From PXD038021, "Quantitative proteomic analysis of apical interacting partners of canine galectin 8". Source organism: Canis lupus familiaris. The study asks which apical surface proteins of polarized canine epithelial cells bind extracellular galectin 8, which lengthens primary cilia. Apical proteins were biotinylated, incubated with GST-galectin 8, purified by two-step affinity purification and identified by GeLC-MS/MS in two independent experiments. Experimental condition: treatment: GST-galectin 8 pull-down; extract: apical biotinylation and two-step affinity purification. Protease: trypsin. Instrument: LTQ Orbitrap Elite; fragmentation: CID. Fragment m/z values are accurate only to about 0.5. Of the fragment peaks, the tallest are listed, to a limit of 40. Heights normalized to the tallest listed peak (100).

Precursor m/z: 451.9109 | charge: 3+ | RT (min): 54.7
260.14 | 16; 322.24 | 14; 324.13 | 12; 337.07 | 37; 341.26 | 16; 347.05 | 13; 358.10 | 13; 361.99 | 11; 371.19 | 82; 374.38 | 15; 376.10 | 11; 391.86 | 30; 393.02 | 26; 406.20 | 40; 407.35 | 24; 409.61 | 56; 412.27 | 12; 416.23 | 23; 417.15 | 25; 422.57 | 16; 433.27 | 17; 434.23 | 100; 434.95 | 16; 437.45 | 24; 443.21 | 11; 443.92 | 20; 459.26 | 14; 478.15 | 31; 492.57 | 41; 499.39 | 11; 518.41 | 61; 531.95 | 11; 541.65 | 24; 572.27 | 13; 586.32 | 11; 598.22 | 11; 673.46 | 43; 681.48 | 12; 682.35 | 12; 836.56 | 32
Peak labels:
371.19,y3+
518.41,y4+
681.48,y5+
341.26,y5++
391.86,y6++
358.10,b3+
459.26,b4+
572.27,b5+
673.46,b6+
337.07,b6++
836.56,b7+
492.57,b8++
531.95,b9-H2O++
Best candidate: PPYTITYFPVR (99%)
Chemical formula: C67H96N14O16; Calculated monoisotopic mass: 1352.7129 Da; Precursor mass error: -1.5 ppm; Intensity explained: 40%; Bond coverage: 6 of 10; Neutral mass: 1352.711 Da